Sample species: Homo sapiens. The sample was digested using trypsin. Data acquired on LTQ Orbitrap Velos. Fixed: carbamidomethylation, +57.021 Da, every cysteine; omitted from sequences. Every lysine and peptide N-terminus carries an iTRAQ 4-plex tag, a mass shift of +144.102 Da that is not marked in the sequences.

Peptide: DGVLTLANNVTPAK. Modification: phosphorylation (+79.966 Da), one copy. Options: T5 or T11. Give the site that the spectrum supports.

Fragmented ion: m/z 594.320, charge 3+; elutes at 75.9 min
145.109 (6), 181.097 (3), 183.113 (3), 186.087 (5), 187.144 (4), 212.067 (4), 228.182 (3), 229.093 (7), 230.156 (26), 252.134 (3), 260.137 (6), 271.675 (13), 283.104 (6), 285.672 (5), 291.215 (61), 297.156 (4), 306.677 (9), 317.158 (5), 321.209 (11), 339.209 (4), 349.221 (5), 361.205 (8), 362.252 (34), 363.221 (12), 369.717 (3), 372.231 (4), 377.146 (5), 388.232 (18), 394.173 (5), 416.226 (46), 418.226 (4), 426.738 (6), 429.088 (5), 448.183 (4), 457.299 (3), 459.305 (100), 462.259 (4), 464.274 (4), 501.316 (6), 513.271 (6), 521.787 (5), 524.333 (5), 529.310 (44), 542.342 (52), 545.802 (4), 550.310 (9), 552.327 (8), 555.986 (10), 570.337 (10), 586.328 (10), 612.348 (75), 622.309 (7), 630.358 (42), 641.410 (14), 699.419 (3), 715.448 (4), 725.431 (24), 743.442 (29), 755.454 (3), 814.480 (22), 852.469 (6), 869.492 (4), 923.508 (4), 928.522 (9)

The site is T11, and the peptide is written DGVLTLANNVT(ph)PAK. Take b5+ at 630.358, b6+ at 743.442 and b7+ at 814.480: this evidence fits T11 and not T5.

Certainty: 99%
Explained peaks: 145.109 intact tag; 186.087 int(AN); 229.093 int(NN); 230.156 y3++; 260.137 b1+; 271.675 y4-H3PO4++; 291.215 y1+; 317.158 b2+; 321.209 y5-H3PO4++; 362.252 y2+; 388.232 a3+; 416.226 b3+; 459.305 y3+; 501.316 a4+; 529.310 b4+; 542.342 y4-H3PO4+; 612.348 b5-H2O+; 622.309 y4-H2O+; 630.358 b5+; 641.410 y5-H3PO4+; 715.448 a6+; 725.431 b6-H2O+; 743.442 b6+; 755.454 y6-H3PO4+; 814.480 b7+; 869.492 y7-H3PO4+; 928.522 b8+